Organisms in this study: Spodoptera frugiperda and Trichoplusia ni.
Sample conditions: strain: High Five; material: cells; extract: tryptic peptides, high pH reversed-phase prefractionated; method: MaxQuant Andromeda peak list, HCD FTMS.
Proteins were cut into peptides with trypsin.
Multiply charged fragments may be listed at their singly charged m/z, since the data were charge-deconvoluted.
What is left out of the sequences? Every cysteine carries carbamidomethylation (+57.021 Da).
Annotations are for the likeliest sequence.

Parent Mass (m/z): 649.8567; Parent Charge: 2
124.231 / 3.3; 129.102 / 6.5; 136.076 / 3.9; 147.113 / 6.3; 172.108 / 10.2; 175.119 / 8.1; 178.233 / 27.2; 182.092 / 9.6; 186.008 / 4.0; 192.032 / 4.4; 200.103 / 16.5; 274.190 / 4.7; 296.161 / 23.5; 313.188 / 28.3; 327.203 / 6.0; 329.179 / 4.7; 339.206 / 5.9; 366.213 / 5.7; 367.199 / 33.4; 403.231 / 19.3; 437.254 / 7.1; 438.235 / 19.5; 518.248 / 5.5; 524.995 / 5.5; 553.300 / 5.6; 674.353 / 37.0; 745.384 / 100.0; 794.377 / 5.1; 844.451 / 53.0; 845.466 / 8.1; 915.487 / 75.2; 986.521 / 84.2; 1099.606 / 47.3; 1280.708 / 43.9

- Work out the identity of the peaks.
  {"y1+": 175.119, "y2+": 274.190, "y3+": 403.231, "y4+": 518.248, "y6+": 674.353, "y7+": 745.384, "y8+": 844.451, "y9+": 915.487, "y10+": 986.521, "y11+": 1099.606, "b2+": 200.103, "b3+": 313.188, "b2-H2O+": 182.092, "b3-NH3+": 296.161, "b4-H2O+": 366.213, "b4-NH3+": 367.199, "b5-H2O+": 437.254, "b5-NH3+": 438.235, "a2+": 172.108, "int(ALAA)": 327.203}

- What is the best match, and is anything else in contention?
  QALAAVAGVDEVR (confidence 99%)

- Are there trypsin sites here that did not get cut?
  It has none.

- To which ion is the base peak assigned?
  It is y7+ at m/z 745.384: the last 7 residues (AGVDEVR), charge 1+.

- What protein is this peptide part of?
  EF-hand calcium-binding domain-containing protein 14 isoform X1 (LOC113503985, A0A7E5WMM7, Trichoplusia ni), residues 201 to 213.

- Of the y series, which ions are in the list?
  y1, y2, y3, y4, y6, y7, y8, y9, y10 and y11.